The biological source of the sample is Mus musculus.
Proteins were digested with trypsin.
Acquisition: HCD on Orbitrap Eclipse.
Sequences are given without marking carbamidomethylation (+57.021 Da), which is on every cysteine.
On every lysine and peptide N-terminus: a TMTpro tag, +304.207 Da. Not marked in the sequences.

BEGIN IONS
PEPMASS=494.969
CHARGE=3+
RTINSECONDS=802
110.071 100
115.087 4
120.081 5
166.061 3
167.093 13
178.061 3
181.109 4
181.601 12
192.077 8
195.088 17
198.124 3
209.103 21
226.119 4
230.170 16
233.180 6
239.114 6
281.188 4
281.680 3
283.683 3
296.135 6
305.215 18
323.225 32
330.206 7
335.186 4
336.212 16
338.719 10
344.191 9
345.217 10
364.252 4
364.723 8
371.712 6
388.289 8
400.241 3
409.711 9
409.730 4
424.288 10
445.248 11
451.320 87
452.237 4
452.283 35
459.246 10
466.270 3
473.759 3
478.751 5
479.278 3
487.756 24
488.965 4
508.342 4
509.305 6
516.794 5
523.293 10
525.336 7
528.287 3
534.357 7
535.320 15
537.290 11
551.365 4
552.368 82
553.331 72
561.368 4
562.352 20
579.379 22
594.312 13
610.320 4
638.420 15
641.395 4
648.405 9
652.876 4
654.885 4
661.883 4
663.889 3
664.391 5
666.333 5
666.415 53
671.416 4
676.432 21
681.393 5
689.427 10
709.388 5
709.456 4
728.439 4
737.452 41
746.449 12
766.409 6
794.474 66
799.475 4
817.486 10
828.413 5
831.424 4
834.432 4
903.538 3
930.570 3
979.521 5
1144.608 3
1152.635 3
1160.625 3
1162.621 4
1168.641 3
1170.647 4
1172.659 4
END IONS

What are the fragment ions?
451.320 y1 +K
552.368 y2 +T
689.427 y3 +H
345.217 y3^2
746.449 y4 +G
817.486 y5 +A
930.570 y6 +L
452.283 b1 +F
553.331 b2 +T
666.415 b3 +L
737.452 b4 +A
794.474 b5 +G
466.270 b6^2 +H
516.794 b7^2 +T
534.357 y2-H2O
671.416 y3-H2O
336.212 y3-H2O^2
728.439 y4-H2O
364.723 y4-H2O^2
799.475 y5-H2O
400.241 y5-H2O^2
535.320 b2-H2O
648.405 b3-H2O
424.288 a1
525.336 a2
638.420 a3
709.456 a4
488.965 parent-H2O^3
167.093 int GH-CO
195.088 int GH
239.114 int HT
296.135 int GHT
110.071 imm(H)
120.081 imm(F)
305.215 whole tag

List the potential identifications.
FTLAGHTK
ID confidence: 0.99

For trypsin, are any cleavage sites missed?
No missed cleavages.

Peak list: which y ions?
y1, y2, y3, y4, y5 and y6.

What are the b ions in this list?
b1, b2, b3, b4, b5, b6 and b7.